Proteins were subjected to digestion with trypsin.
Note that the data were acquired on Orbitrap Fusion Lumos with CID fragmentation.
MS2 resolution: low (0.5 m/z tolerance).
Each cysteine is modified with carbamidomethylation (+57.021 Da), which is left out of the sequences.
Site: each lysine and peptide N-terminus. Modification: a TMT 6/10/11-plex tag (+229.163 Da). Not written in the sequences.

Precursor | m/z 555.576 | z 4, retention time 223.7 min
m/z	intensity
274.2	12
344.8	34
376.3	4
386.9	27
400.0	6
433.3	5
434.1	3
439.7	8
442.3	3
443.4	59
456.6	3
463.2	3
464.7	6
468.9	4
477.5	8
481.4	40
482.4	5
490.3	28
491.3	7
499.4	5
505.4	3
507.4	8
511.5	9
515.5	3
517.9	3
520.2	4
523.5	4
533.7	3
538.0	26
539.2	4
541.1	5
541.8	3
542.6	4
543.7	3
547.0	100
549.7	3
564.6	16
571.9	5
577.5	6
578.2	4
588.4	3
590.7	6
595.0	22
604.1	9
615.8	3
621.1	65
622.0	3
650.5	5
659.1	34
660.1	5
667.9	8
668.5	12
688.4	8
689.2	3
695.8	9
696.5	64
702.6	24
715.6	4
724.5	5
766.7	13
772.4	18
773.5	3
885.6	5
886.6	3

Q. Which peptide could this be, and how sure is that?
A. STVAALLQNLYQPTGGK 0.99

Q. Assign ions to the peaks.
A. 376.3: y_1; 433.3: y_2; 490.3: y_3; 688.4: y_5; 344.8: y_5++; 547.0: y_8++; 604.1: y_9++; 667.9: y_10++; 724.5: y_11++; 588.4: b_4; 772.4: b_6; 386.9: b_6++; 885.6: b_7; 443.4: b_7++; 507.4: b_8++; 564.6: b_9++; 621.1: b_10++; 702.6: b_11++; 766.7: b_12++; 595.0: y_9-H2O++; 659.1: y_10-H2O++ or b_5; 491.3: y_3 13C; 689.2: y_5 13C; 773.5: b_6 13C; 886.6: b_7 13C

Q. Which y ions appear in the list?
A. y1, y2, y3, y5, y8, y9, y10 and y11.